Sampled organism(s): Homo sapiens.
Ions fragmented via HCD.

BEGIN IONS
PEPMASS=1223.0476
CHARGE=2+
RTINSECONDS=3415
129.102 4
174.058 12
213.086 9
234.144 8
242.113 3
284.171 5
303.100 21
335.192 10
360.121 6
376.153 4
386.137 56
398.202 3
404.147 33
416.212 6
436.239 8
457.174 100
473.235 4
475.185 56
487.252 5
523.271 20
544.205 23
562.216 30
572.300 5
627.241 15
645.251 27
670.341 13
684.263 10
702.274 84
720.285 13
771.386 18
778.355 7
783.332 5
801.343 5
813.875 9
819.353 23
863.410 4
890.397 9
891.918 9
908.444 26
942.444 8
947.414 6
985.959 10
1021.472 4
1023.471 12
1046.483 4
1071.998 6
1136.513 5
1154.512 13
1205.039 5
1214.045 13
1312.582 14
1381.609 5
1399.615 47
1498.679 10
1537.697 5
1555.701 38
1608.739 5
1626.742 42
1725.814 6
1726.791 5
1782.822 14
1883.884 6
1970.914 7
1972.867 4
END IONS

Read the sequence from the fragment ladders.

With a charge of 2+, the precursor at m/z 1223.0476 amounts to 2444.081 Da as a neutral molecule.

y series, read from the C-terminus, beginning at water plus a proton (19.018):
y2 234.144: +215.126 = possibly K + S (order not shown)
y3 335.192: +101.048 = T
y4 436.239: +101.047 = T
y5 523.271: +87.032 = S
y6 670.341: +147.070 = F
y7 771.386: +101.045 = T
y8 908.444: +137.058 = H
y9 1023.471: +115.027 = D
y10 1154.512: +131.041 = M
y12 1312.582: +158.070 = possibly A + S, or G + T (order not shown)
y13 1399.615: +87.033 = S
y14 1498.679: +99.064 = V
y15 1555.701: +57.022 = G
y16 1626.742: +71.041 = A
y17 1725.814: +99.072 = V
y18 1782.822: +57.008 = G
y19 1883.884: +101.062 = T
y20 1970.914: +87.030 = S
Intact peptide (MH+) less the final y ion: 474.17 = a gap (residues unknown)

b ladder (N-terminus first), start = proton (1.007):
b1 174.058: +173.051 = M with the terminal +42.01
b2 303.100: +129.042 = E
b3 404.147: +101.047 = T
b4 475.185: +71.038 = A
b5 562.216: +87.031 = S
b7 720.285: +158.069 = possibly A + S, or G + T (order not shown)
b8 819.353: +99.068 = V
b9 890.397: +71.044 = A
b10 947.414: +57.017 = G
b11 1046.483: +99.069 = V

So far the sequence reads (+42.01)-METASTGVAGVS<gap 158.070>MDHTFSTT<gap 215.126>, with masses in place of the unread parts.

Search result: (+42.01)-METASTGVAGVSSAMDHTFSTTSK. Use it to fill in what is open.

- SA: calculated 158.069, observed 158.070
- SK: calculated 215.127, observed 215.126
The peptide's calculated mass is 2444.084 Da.

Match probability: 0.99
Peak annotations: [(129.10, "y1-H2O"), (174.06, "b1"), (234.14, "y2"), (303.10, "b2"), (335.19, "y3"), (376.15, "a3"), (386.14, "b3-H2O"), (404.15, "b3"), (436.24, "y4"), (457.17, "b4-H2O"), (475.19, "b4"), (523.27, "y5"), (544.21, "b5-H2O"), (562.22, "b5"), (645.25, "b6-H2O"), (670.34, "y6"), (702.27, "b7-H2O"), (720.29, "b7"), (771.39, "y7"), (778.36, "y15 2+"), (801.34, "b8-H2O"), (813.88, "y16 2+"), (819.35, "b8"), (863.41, "y17 2+"), (890.40, "b9"), (891.92, "y18 2+"), (908.44, "y8"), (942.44, "y19 2+"), (947.41, "b10"), (985.96, "y20 2+"), (1021.47, "y21 2+"), (1023.47, "y9"), (1046.48, "b11"), (1072.00, "y22 2+"), (1136.51, "y23 2+"), (1154.51, "y10"), (1214.05, "p-H2O 2+"), (1312.58, "y12"), (1381.61, "y13-H2O"), (1399.62, "y13"), (1498.68, "y14"), (1537.70, "y15-H2O"), (1555.70, "y15"), (1608.74, "y16-H2O"), (1626.74, "y16"), (1725.81, "y17"), (1782.82, "y18"), (1883.88, "y19"), (1970.91, "y20")]